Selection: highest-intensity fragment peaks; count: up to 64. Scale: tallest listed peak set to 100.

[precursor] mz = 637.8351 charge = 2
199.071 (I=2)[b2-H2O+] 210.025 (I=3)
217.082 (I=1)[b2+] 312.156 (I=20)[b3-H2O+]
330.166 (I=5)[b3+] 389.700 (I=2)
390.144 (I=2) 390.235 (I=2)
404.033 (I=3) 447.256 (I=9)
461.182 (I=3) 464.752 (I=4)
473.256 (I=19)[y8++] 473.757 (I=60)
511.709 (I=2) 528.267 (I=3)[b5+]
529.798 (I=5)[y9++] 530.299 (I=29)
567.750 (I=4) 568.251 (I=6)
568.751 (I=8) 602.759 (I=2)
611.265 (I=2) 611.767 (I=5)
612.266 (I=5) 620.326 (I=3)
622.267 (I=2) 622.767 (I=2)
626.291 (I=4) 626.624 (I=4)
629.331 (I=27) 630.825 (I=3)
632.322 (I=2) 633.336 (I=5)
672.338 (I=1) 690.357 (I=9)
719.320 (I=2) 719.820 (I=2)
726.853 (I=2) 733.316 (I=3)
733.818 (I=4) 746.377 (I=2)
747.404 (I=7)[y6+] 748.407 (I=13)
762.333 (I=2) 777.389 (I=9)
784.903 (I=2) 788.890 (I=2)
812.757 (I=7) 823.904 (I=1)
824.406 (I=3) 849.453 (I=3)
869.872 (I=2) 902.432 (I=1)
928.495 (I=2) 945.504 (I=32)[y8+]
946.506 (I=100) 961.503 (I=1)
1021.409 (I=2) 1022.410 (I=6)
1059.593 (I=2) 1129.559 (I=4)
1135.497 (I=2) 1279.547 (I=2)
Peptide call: DTLPTPFENIK, strong
Modifications: none | Elemental formula: C58H91N13O19 | Theoretical neutral mass: 1273.6554 Da | Precursor mass error: +0.2 ppm | Bond coverage: 3 of 10 | Protein's organism: Staphylococcus aureus

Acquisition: Taxonomy: Staphylococcus aureus. Sample conditions: strain: USA300 JE2; material: cells; medium: tryptic soy agar with 100 mM MgCl2; time: 24 h growth; extract: streptavidin enrichment of probe-labelled proteins. The digesting enzyme was trypsin. Spectra were recorded on LTQ Orbitrap using CID fragmentation.